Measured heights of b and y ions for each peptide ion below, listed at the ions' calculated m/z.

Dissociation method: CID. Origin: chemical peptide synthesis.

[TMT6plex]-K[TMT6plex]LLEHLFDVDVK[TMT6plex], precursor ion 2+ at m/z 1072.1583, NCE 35
376.276,21 (y1+)
475.344,80 (y2+)
476.271,10 (y6++)
587.428,20 (b1+)
590.371,16 (y3+)
596.895,4 (b6++)
670.429,3 (b7++)
689.440,61 (y4+)
700.512,13 (b2+)
727.942,12 (b8++)
777.476,28 (b9++)
778.948,5 (y11++)
804.466,14 (y5+)
813.596,17 (b3+)
834.990,32 (b10++)
884.524,12 (b11++)
942.639,44 (b4+)
951.535,21 (y6+)
1064.619,5 (y7+)
1079.698,14 (b5+)
1192.782,18 (b6+)
1201.678,33 (y8+)
1330.720,10 (y9+)
1339.850,12 (b7+)
1443.804,10 (y10+)
1454.877,95 (b8+)
1553.946,15 (b9+)
1556.889,17 (y11+)
1668.973,100 (b10+)
1768.041,18 (b11+)

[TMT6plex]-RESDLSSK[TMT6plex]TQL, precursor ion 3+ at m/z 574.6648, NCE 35
193.639,1 (b1++)
258.161,3 (b2++)
301.677,4 (b3++)
359.190,100 (b4++)
361.208,2 (y3+)
386.271,1 (b1+)
415.732,6 (b5++)
446.769,1 (y6++)
459.248,9 (b6++)
502.764,4 (b7++)
515.314,4 (b2+)
560.824,2 (y8++)
681.393,20 (b8++)
717.373,8 (b4+)
718.466,10 (y4+)
731.917,8 (b9++)
795.946,7 (b10++)
805.498,7 (y5+)
830.457,2 (b5+)
892.530,6 (y6+)
917.489,1 (b6+)
1004.521,2 (b7+)
1005.614,23 (y7+)
1207.673,1 (y9+)

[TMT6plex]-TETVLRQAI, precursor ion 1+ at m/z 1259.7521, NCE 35
460.260,15 (b2+)
487.299,5 (y4+)
561.308,34 (b3+)
600.383,6 (y5+)
660.377,46 (b4+)
699.451,9 (y6+)
773.461,56 (b5+)
800.499,100 (y7+)
929.541,91 (y8+)
1057.620,26 (b7+)
1128.657,47 (b8+)

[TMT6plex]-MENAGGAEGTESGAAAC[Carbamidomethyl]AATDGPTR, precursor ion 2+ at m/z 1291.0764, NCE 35
430.241,100 (y4+)
490.253,13 (b2+)
545.268,3 (y5+)
604.296,20 (b3+)
646.315,7 (y6+)
675.333,23 (b4+)
717.353,8 (y7+)
732.355,15 (b5+)
788.390,10 (y8+)
789.376,21 (b6+)
860.413,25 (b7+)
861.373,8 (y18++)
948.420,17 (y9+)
989.456,52 (b8+)
1019.457,21 (y10+)
1046.477,10 (b9+)
1090.495,18 (y11+)
1147.525,11 (b10+)
1161.532,9 (y12+)
1218.553,19 (y13+)
1276.568,10 (b11+)
1305.585,26 (y14+)
1363.600,13 (b12+)
1420.621,9 (b13+)
1434.628,10 (y15+)
1491.658,19 (b14+)
1535.675,5 (y16+)
1562.695,20 (b15+)
1592.697,41 (y17+)
1633.733,16 (b16+)
1721.740,14 (y18+)
1792.777,7 (y19+)
1793.763,9 (b17+)
1849.798,8 (y20+)
1864.800,8 (b18+)
1906.820,16 (y21+)
1935.837,9 (b19+)
1977.857,9 (y22+)

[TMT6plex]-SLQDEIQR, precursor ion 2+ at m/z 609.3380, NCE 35
175.119,3 (y1+)
303.178,2 (y2+)
317.202,7 (b1+)
416.262,26 (y3+)
430.286,7 (b2+)
545.304,91 (y4+)
558.345,13 (b3+)
660.331,6 (y5+)
673.372,100 (b4+)
788.390,6 (y6+)
802.414,46 (b5+)
901.474,9 (y7+)
915.498,20 (b6+)
1043.557,17 (b7+)

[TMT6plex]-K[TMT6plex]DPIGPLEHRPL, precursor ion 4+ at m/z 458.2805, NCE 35
229.155,3 (y2+)
261.661,13 (y4++)
294.218,2 (b1++)
326.182,2 (y5++)
351.731,100 (b2++)
385.256,7 (y3+)
400.258,11 (b3++)
415.231,3 (y11+++)
431.251,12 (y7++)
482.622,5 (b9+++)
485.310,92 (b5++)
516.303,2 (y9++)
522.315,25 (y4+)
533.837,2 (b6++)
534.656,11 (b10+++)
564.830,59 (y10++)
567.007,3 (b11+++)
590.379,27 (b7++)
651.357,13 (y5+)
654.900,21 (b8++)
764.441,3 (y6+)
918.516,2 (y8+)

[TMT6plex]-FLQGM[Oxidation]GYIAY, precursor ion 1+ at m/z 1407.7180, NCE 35
490.323,8 (b2+)
618.381,25 (b3+)
675.403,12 (b4+)
822.438,11 (b5+)
879.460,8 (b6+)
918.403,2 (y8+)
1031.487,4 (y9+)
1042.523,59 (b7+)
1155.607,100 (b8+)
1226.644,97 (b9+)

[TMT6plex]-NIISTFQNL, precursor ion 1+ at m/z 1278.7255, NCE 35
457.297,32 (b2+)
570.381,69 (b3+)
657.413,31 (b4+)
758.461,37 (b5+)
822.436,1 (y7+)
905.529,47 (b6+)
935.520,1 (y8+)
1033.588,100 (b7+)
1147.631,88 (b8+)